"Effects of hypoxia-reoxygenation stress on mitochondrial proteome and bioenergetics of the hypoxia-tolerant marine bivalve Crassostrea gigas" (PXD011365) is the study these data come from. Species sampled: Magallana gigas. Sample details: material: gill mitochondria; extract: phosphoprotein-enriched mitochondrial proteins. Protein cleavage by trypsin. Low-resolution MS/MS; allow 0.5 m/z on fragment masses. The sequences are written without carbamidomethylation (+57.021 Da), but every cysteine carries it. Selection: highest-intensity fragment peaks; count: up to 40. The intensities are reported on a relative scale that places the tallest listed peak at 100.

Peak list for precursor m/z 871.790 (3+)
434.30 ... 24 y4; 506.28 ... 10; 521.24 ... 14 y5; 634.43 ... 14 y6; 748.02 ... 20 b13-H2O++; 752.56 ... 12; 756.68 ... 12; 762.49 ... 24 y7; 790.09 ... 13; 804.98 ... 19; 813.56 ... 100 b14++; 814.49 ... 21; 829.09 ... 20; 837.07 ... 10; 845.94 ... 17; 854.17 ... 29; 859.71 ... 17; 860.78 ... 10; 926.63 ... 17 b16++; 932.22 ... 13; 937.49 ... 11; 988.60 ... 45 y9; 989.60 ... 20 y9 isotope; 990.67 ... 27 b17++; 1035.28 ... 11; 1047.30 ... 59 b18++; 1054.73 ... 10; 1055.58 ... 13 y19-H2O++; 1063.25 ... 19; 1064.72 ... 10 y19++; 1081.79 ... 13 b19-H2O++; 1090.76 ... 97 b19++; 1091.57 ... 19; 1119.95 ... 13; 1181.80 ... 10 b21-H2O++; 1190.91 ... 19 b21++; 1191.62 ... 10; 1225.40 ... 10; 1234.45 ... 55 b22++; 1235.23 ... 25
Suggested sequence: NELECVTNHTLSNIILQLSSLSK
Match probability: 90%
Modifications: only the fixed ones | Molecular formula: C111H189N31O39S | Monoisotopic mass: 2612.3480 Da | Observed mass: 2612.348 Da